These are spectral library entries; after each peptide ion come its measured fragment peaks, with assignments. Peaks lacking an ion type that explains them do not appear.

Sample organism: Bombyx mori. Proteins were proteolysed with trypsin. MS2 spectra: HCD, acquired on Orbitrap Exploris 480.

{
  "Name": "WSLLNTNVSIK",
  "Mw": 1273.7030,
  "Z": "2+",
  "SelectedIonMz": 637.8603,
  "mz": [147.113, 159.092, 173.129, 183.113, 201.125, 216.098, 228.137, 246.126, 256.107, 260.196, 274.120, 347.229, 369.193, 429.211, 446.299, 560.343, 661.392, 758.403, 775.435, 871.499, 888.519, 1001.603, 1088.635],
  "intensity": [31, 100, 8, 6, 16, 10, 9, 13, 26, 7, 23, 19, 23, 6, 8, 8, 17, 8, 49, 6, 43, 29, 33],
  "assignment": ["y1", "imm W", "internal-SL-CO", "internal-SL-H2O", "internal-SL", "internal-NT", "internal-LN", "a2", "b2-H2O", "y2", "b2", "y3", "b3-H2O", "internal-NTNV", "y4", "y5", "y6", "y7-NH3", "y7", "y8-NH3", "y8", "y9", "y10"]
}
Reliability: 0.99

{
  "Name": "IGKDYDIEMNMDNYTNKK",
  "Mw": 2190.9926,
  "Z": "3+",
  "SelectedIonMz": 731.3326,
  "mz": [171.113, 692.328, 694.305, 767.415, 805.413, 882.438, 889.903, 934.458, 947.411, 1013.478],
  "intensity": [100, 97, 31, 37, 64, 72, 42, 74, 40, 44],
  "assignment": ["b2", "b6", "y11²⁺", "y6", "b7", "y7", "y14²⁺", "b8", "y15²⁺", "y8"]
}
Reliability: 0.90

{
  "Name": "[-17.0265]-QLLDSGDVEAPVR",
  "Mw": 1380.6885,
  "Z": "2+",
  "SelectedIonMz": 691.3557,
  "mz": [175.119, 197.129, 371.241, 442.279, 453.235, 571.320, 670.394, 785.417, 842.438, 929.473, 1044.508],
  "intensity": [100, 36, 58, 78, 18, 66, 53, 28, 93, 60, 61],
  "assignment": ["y1", "a2", "y3", "y4", "b4", "y5", "y6", "y7", "y8", "y9", "y10"]
}
Reliability: 0.99

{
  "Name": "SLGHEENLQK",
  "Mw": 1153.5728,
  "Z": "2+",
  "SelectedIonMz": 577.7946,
  "mz": [129.103, 130.087, 147.113, 167.094, 173.129, 195.089, 201.123, 240.135, 257.163, 258.144, 267.110, 275.172, 367.210, 395.205, 449.226, 469.226, 477.738, 502.301, 524.249, 534.281, 568.786, 569.286, 631.342, 653.286, 743.368, 760.386, 767.334, 863.381, 880.422, 897.439, 937.443, 954.465, 1008.476],
  "intensity": [100, 47, 72, 13, 98, 21, 25, 17, 15, 35, 7, 17, 12, 14, 38, 9, 44, 8, 11, 11, 10, 12, 17, 15, 9, 33, 45, 9, 33, 19, 7, 40, 10],
  "assignment": ["y1-H2O", "y1-NH3", "y1", "internal-GH-CO", "a2", "internal-GH", "b2", "b3-H2O", "y2-H2O", "b3", "internal-HE", "y2", "a4", "b4", "y7²⁺", "y8-NH3²⁺", "y8²⁺", "y4", "b5", "y9²⁺", "p-H2O²⁺", "p-NH3²⁺", "y5", "b6", "y6-NH3", "y6", "b7", "b8-NH3", "b8", "y7", "y8-NH3", "y8", "b9"]
}
Reliability: 0.99

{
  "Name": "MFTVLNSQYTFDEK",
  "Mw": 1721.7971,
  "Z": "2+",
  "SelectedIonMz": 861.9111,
  "mz": [251.122, 258.147, 276.156, 279.118, 362.154, 380.165, 391.184, 461.219, 538.253, 639.302, 802.364, 930.431, 1017.455, 1114.475, 1131.500, 1244.585, 1343.650, 1444.706],
  "intensity": [100, 18, 20, 63, 76, 56, 19, 23, 26, 42, 37, 13, 38, 15, 67, 69, 25, 25],
  "assignment": ["a2", "y2-H2O", "y2", "b2", "b3-H2O", "b3", "y3", "b4-H2O", "y4", "y5", "y6", "y7", "y8", "y9-NH3", "y9", "y10", "y11", "y12"]
}
Reliability: 0.99

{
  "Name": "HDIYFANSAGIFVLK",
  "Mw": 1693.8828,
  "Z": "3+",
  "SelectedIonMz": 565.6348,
  "mz": [159.077, 171.113, 174.089, 184.073, 186.088, 202.082, 219.150, 229.120, 233.166, 242.187, 247.145, 253.094, 260.198, 261.163, 318.182, 338.182, 348.168, 359.266, 360.227, 366.178, 392.186, 417.252, 465.709, 474.719, 501.247, 506.335, 529.242, 619.419, 648.317, 676.309, 676.444, 719.353, 747.347, 747.483, 834.514, 861.389, 1059.462],
  "intensity": [5, 9, 8, 14, 13, 10, 10, 5, 6, 9, 13, 59, 38, 6, 44, 5, 16, 21, 5, 53, 6, 26, 15, 9, 20, 38, 100, 8, 24, 88, 90, 13, 56, 27, 26, 15, 6],
  "assignment": ["internal-SA", "internal-GI", "internal-NS-CO", "internal-NS-H2O", "internal-AN", "internal-NS", "internal-FV-CO", "internal-DI", "internal-IF-CO", "y2-H2O", "internal-FV", "b2", "y2", "internal-IF", "internal-GIF", "a3", "b3-H2O", "y3", "internal-IFV", "b3", "internal-DIY", "internal-GIFV", "b8-H2O²⁺", "b8²⁺", "a4", "y4", "b4", "y5", "a5", "b5", "y6", "a6", "b6", "y7", "y8", "b7", "b10-NH3"]
}
Reliability: 0.99